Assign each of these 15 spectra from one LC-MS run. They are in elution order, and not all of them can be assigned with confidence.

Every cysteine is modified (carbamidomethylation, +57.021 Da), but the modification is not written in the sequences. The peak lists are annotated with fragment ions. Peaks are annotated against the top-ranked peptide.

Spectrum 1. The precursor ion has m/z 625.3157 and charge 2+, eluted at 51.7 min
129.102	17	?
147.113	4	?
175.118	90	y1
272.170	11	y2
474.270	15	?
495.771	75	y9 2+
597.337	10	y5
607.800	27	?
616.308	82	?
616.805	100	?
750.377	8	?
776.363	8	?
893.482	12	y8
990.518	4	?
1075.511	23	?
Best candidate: EEPPAQPVEPR via the M+1 peak
Confidence: high

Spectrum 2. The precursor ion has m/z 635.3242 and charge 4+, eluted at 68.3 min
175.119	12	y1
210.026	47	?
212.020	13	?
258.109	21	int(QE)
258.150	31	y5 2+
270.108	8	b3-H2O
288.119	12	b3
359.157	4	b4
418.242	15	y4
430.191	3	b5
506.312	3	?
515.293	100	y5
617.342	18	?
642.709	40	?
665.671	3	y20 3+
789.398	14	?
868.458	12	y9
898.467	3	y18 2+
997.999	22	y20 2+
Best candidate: ATDAAIAQEEADRKGAAPAGQPAATR via the M+1 peak
Confidence: high

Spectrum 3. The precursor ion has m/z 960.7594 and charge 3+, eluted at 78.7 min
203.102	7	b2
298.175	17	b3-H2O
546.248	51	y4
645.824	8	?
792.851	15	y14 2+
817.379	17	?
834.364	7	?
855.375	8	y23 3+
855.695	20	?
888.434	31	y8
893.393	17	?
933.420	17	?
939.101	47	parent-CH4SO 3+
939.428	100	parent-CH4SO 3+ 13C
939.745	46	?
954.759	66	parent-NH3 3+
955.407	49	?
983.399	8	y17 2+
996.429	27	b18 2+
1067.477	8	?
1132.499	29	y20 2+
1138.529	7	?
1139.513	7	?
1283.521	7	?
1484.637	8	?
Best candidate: TTLNGEGLQHEDGHSHMM[Oxidation]AGTIPNCR via the M+1 peak
Confidence: very low
Alternative assignments: TTLNGEGLQHEDGHSHM[Oxidation]MAGTIPNCR via the M+1 peak, very low

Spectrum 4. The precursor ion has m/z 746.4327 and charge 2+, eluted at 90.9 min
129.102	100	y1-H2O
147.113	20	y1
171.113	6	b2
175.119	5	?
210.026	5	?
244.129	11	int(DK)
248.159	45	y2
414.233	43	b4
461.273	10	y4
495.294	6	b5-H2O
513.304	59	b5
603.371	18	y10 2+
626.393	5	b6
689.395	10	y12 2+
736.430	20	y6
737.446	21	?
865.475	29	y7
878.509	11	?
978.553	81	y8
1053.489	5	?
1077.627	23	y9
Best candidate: LGDKVIEFKNVTK via the M+1 peak
Confidence: very high

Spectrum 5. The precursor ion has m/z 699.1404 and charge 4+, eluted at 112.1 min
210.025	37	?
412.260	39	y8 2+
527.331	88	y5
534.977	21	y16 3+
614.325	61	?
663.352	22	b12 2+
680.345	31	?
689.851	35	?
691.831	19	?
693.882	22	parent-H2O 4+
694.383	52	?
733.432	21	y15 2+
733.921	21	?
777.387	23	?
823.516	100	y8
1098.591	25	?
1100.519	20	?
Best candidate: RGEKLDGVVSFHGALATQTPAKPGVVR via the M+3 peak
Confidence: low

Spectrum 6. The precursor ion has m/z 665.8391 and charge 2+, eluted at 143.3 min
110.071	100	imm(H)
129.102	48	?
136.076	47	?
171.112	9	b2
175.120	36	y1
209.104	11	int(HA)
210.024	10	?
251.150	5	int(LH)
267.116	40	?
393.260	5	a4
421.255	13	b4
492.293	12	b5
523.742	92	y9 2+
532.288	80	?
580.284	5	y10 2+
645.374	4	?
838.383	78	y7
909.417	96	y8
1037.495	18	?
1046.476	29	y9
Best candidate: GLLHAGGFSWER via the M+1 peak
Confidence: high

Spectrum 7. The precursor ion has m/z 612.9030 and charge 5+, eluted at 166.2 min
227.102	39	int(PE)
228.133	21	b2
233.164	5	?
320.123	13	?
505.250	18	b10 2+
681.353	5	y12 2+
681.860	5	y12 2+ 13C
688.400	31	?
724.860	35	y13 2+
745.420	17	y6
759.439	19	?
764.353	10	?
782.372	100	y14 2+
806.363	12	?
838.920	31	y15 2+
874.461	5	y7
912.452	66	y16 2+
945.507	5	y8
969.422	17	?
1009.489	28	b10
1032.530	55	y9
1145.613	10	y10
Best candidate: NIAMHVAASNPEFLDSSEISAEAIEREK via the M+2 peak
Confidence: high

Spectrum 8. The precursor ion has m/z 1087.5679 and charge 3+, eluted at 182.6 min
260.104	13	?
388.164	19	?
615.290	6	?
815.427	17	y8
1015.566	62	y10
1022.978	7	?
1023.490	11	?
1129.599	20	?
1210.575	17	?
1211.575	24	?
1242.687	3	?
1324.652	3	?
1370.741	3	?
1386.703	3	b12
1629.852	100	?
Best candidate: LEGWLGRVFQAEDQ[Deamidated]SLLSITTVPNTISAGR via the M+1 peak
Confidence: very low
Alternative assignments: LEGWLGRVFQ[Deamidated]AEDQSLLSITTVPNTISAGR via the M+1 peak, very low; LEGWLGRVFQAEDQSLLSITTVPNTISAGR via the M+2 peak, very low

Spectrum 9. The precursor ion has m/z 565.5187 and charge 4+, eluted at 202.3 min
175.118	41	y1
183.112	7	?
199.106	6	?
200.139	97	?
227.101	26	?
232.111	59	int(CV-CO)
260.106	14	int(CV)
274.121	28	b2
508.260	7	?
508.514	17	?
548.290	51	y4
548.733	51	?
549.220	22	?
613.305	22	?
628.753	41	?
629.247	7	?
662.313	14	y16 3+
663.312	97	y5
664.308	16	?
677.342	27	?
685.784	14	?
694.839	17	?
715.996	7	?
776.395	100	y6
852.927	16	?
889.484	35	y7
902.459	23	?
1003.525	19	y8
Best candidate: LCVFDHMSQHNILDMLER via the M+1 peak
Confidence: high

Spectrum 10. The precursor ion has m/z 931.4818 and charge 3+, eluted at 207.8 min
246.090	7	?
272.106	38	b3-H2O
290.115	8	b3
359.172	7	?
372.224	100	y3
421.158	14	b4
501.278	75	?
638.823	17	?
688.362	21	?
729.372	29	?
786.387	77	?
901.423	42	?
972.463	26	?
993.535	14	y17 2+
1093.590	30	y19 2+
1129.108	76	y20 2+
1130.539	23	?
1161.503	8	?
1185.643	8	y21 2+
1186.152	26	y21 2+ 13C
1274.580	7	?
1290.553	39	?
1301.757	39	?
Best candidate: ASMMIASLTEQSTLRLENDTLLPQK via the M+2 peak
Confidence: high

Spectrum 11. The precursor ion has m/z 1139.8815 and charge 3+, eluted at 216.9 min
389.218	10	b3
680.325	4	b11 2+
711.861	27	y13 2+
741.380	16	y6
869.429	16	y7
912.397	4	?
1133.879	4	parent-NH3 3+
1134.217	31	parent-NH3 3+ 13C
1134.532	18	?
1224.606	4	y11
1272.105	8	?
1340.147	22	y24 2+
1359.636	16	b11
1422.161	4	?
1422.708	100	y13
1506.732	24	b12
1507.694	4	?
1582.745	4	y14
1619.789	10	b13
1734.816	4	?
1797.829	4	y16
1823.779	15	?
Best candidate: LFQWYHEGLNAFLNTCPTGNALQHQFGPR via the M+1 peak
Confidence: moderate
Alternative assignments: LFQWYHEGLNAFLN[Deamidated]TCPTGNALQHQFGPR, very low

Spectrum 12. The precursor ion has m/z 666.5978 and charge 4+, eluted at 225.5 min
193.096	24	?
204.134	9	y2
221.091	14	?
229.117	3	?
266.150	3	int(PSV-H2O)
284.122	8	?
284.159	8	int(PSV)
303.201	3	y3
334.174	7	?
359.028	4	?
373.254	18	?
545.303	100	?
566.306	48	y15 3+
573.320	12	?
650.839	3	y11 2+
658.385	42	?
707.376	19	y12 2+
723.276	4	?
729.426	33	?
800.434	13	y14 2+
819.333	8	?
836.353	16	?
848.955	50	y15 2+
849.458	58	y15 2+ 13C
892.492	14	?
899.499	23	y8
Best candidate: AQM[Oxidation]NYDLIPSVIYTHPEIAWVGK via the M+2 peak
Confidence: moderate

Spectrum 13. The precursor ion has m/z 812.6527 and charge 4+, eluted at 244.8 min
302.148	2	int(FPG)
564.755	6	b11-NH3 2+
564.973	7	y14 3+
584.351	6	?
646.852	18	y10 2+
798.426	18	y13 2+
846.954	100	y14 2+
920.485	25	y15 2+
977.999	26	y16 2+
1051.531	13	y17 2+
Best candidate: QM[Oxidation]AKEEGVANAFDFPGFVPAYIRPLFCR via the M+1 peak
Confidence: low

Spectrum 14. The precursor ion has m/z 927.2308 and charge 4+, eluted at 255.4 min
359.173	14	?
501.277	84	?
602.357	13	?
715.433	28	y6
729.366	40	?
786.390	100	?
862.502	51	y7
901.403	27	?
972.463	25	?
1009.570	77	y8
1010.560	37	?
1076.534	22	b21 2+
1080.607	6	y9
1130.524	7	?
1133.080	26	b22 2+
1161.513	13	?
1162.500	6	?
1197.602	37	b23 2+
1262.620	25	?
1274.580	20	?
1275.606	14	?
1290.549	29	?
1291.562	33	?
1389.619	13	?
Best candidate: VAELAESKDVDGIVITHGTDTLEETAFFLNLVEK via the M+2 peak
Confidence: low

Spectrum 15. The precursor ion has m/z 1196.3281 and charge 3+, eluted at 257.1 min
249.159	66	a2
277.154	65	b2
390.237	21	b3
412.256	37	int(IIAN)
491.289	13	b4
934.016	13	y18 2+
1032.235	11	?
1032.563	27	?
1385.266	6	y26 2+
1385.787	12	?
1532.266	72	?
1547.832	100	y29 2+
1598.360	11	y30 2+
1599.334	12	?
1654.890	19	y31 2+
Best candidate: YILTPDIFDIIANTKPGKGGEIQITDALLQQAK via the M+2 peak
Confidence: low

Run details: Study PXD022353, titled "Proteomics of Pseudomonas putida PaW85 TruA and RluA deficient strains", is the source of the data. The sample is from Pseudomonas putida KT2440. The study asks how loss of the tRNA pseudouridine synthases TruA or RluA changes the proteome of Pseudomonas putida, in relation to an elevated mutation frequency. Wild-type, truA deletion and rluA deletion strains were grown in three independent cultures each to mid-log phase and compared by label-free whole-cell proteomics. Cells grown in M9 glucose + casamino acids to mid-log (OD580 ~1.0); whole-cell proteome trypsin digested; label-free LC-MS/MS on Agilent 1200 nanoLC with LTQ Orbitrap XL; MaxQuant/Perseus quantification. Sample conditions: strain: PaW85 (KT2440 isogenic); material: whole cells; genotype: truA deletion; medium: M9 glucose + casamino acids; time: mid-log phase. The protease here was trypsin. Instrument = LTQ Orbitrap XL.